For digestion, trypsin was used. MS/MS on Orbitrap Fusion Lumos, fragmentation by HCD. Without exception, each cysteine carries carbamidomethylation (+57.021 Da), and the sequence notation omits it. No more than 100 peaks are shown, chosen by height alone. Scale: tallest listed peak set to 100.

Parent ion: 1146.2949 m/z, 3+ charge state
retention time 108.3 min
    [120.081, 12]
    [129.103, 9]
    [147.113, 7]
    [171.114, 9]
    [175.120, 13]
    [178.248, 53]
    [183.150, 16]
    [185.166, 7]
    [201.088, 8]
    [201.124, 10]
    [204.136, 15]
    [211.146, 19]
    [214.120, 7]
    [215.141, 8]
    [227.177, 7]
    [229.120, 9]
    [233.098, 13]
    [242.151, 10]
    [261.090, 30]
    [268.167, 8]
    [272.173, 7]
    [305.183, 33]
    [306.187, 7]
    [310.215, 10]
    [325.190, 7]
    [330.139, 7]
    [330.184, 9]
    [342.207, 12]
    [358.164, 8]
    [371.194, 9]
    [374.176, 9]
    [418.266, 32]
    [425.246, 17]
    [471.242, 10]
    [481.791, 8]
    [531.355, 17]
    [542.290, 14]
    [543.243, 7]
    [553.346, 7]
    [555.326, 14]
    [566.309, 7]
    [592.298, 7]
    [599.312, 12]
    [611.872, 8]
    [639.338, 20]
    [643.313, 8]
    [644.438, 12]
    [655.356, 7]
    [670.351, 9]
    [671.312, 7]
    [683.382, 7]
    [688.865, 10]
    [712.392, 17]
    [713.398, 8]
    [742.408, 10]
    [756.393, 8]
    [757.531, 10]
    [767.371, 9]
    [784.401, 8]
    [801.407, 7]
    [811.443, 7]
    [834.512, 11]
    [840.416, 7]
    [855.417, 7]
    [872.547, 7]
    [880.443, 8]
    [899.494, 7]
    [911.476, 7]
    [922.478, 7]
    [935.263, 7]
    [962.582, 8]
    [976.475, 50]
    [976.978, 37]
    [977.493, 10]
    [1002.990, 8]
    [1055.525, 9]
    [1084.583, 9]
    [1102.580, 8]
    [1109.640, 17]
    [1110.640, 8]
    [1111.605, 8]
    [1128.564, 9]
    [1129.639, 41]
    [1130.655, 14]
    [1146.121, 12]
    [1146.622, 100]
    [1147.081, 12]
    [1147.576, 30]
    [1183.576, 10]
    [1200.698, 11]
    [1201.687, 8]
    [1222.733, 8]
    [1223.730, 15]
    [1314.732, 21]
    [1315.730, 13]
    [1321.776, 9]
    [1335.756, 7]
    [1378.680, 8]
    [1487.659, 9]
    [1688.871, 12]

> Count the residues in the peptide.
Number of residues: 32.

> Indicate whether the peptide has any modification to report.
Negative.

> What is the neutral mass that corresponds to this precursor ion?
3435.863 Da, obtained as 3 × (m/z − 1.00728).

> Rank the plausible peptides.
EMLPIVDKPAIQFIVEEAVNAGAEDILIITGK (0.99)

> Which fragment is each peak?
{"1129.639": "y11", "305.183": "y3", "418.266": "y4", "261.090": "b2", "1314.732": "y13", "531.355": "y5", "204.136": "y2", "233.098": "a2", "1315.730": "y13 isotope", "120.081": "Imm-F", "644.438": "y6", "1200.698": "y12", "310.215": "internal-PIV", "757.531": "y7", "201.124": "y4-NH3 2+", "129.103": "y1-H2O", "374.176": "b3", "358.164": "internal-VEE", "683.382": "b6", "566.309": "b5-H2O", "306.187": "y3 isotope", "1335.756": "b12", "147.113": "y1", "872.547": "y8"}

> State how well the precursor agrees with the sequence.
Error in ppm: +1.6 (calculated m/z 1146.2931).